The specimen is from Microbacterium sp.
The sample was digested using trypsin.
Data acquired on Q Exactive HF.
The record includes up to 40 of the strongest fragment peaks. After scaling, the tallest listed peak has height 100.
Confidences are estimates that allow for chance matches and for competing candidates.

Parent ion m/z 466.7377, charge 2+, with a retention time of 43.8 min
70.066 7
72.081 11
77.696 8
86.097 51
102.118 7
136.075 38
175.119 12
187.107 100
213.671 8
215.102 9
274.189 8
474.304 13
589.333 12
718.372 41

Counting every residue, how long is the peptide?
Peptide length = 8 residues.

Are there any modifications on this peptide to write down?
No.

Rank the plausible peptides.
DVEDSIVR [0.99]

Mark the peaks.
175.12	y1 +R
274.19	y2 +V
474.30	y4 +SI
589.33	y5 +D
718.37	y6 +E
215.10	b2 +DV
187.11	a2
72.08	immonium V
86.10	immonium L/I